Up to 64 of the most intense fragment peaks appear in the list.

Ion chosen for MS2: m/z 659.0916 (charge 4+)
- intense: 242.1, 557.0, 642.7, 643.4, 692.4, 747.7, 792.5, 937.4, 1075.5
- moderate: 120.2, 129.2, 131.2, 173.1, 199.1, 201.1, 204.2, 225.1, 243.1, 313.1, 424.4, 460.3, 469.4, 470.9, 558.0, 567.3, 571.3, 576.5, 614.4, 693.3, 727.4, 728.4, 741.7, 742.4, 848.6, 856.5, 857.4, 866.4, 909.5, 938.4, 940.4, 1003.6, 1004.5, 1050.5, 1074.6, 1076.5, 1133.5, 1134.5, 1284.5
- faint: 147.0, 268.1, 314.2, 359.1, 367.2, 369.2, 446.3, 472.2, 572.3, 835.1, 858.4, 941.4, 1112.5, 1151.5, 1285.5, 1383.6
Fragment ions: y1 147.0; y2 204.2; y4 424.4; y5 571.3; y7 727.4; y9 940.4; y9²⁺ 470.9; y11 1112.5; y11²⁺ 557.0; y12²⁺ 614.4; y13 1284.5; y13²⁺ 642.7; y14 1383.6; y14²⁺ 692.4; y15²⁺ 741.7; y16²⁺ 792.5; b8 866.4; b9 937.4; b9²⁺ 469.4; b10 1050.5; b11 1151.5; b11²⁺ 576.5; b20²⁺ 1003.6; y1-H2O 129.2; a9 909.5; immonium F 120.2; b9 13C 938.4; y9 13C 941.4; y13 13C 1285.5
Proposed sequence: GGRIFSFTALTVVGDGN(+0.98)GRVGFGYGK (0.95)
Theoretical neutral mass: 2632.3398 Da; Precursor error: -0.9 ppm; Explained intensity: 51%

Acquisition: Proteins were cut into peptides with trypsin. The instrument was Orbitrap Fusion, and the fragmentation method was HCD. Fragment masses are of low resolution, good to about 0.5 m/z.